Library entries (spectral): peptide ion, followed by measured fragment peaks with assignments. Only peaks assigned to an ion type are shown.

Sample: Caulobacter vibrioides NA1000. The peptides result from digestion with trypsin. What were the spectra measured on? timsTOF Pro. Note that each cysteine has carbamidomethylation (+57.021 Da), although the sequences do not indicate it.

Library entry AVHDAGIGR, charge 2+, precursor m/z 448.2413
244.093 12 int. DAG
290.159 14 b3-H2O
328.192 4 y3-NH3
354.180 7 y7-H2O^2
363.187 60 y7^2
381.148 4 int. HDAG
385.218 4 y4-NH3
395.203 4 a4
402.243 11 y4
423.199 9 b4
439.231 4 p-H2O^2
473.284 83 y5
570.298 5 y6-H2O
588.310 100 y6
708.356 6 y7-NH3
725.365 32 y7
895.474 16 p
Assignment confidence: very strong

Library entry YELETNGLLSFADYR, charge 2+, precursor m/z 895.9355
265.118 14 a2
293.111 54 b2
338.188 7 y2
386.206 6 int. TNGL
406.198 11 b3
453.211 24 y3
507.243 24 a4
524.246 18 y4
535.241 29 b4
618.276 7 b5-H2O
671.317 15 y5
732.316 9 b6-H2O
750.329 22 b6
758.349 85 y6
789.344 6 b7-H2O
790.327 8 b7-NH3
807.346 6 b7
871.431 56 y7
920.444 15 b8
984.516 19 y8
1016.496 11 b9-NH3
1033.523 13 b9
1041.533 50 y9
1155.575 14 y10
1256.630 29 y11
1481.734 18 y13-NH3
1498.755 15 y13
1790.857 100 p
Assignment confidence: very strong

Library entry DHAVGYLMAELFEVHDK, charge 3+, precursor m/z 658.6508
237.135 8 int. VH
262.138 7 y2
324.126 9 b3
366.177 6 int. EVH
381.190 6 y3-H2O
387.693 9 y6^2
399.194 18 y3
423.201 13 b4
433.244 5 int. VGYL
444.211 8 b8^2
498.264 16 y4
500.250 7 y8-NH3^2
600.786 6 b11^2
601.291 7 y10-NH3^2
609.304 17 y5-H2O
609.794 6 y10^2
615.287 26 a6
627.309 28 y5
643.282 84 b6
728.370 21 a7
756.368 100 b7
774.375 74 y6
887.409 26 b8
887.463 52 y7
958.444 17 b9
998.492 6 y8-H2O
1016.513 11 y8
1087.487 12 b10
1087.540 61 y9
1201.571 7 y10-NH3
1973.942 49 p
Assignment confidence: very strong

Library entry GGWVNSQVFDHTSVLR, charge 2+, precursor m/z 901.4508
288.204 2 y2
301.125 9 b3
372.204 2 a4
387.272 1 y3
400.199 4 b4
474.304 5 y4
575.350 4 y5
592.811 2 y10-NH3^2
601.266 1 b6
711.320 3 b7-H2O
712.414 5 y6
827.437 5 y7
828.411 5 b8
892.444 2 p-H2O^2
974.502 8 y8
1073.575 3 y9
1074.571 4 y9 isotope
1201.632 3 y10
1402.717 9 y12
1501.773 6 y13
1801.897 100 p
Assignment confidence: very strong

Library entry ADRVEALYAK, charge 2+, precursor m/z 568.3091
218.149 2 y2
286.141 1 b5^2
326.146 2 b3-NH3
381.212 7 y3
494.296 2 y4
554.263 1 b5-NH3
559.299 1 p-H2O^2
571.284 12 b5
642.320 14 b6
694.379 2 y6
727.407 11 a7
755.400 36 b7
793.437 1 y7
890.471 5 a8
918.465 13 b8
949.549 6 y8
989.509 6 b9
1135.610 100 p
Assignment confidence: very strong